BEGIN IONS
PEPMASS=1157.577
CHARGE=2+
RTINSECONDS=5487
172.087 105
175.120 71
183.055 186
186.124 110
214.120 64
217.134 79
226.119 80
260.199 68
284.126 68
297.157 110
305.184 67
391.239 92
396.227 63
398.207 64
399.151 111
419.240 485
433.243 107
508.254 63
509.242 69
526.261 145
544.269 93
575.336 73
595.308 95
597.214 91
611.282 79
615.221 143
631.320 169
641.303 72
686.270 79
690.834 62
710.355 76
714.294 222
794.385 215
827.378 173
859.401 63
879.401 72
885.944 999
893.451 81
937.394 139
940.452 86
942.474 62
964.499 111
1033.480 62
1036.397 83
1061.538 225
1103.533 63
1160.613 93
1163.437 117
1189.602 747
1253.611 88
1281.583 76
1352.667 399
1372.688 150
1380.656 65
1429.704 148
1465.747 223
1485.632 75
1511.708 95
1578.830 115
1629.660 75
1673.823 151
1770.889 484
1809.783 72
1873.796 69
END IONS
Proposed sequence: LGTGSQPPFGPDVPDEMVVMLK - high
Mods: none | Elemental formula: C103H164N24O32S2 | Calculated mass: 2313.1385 Da | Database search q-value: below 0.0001 | Protein: G-rich sequence factor 1 (Esi_0003_0002, D7FVS6) | Residues: 294-315 | Organism: Ectocarpus siliculosus | Order not shown by the fragments: L1-Q6, P8-F9, P11-D12, D15-V19, L21-K22
Fragment matches: y2 = 260.199 | y3 = 391.239 | b5-H2O = 398.207 | b6-H2O = 526.261 | b6 = 544.269 | int(PPFGPD) = 611.282 | y16²⁺ = 885.944 | b10 = 942.474 | y8 = 964.499 | y9 = 1061.538 | y10 = 1160.613 | b13 = 1253.611 | y12 = 1372.688 | y13 = 1429.704 | y15 = 1673.823 | y16 = 1770.889

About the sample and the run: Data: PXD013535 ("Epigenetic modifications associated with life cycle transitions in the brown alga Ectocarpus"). This sample is of Ectocarpus siliculosus origin. Peptides were produced with trypsin as the protease. Precursors were fragmented using HCD; instrument: Q Exactive HF-X.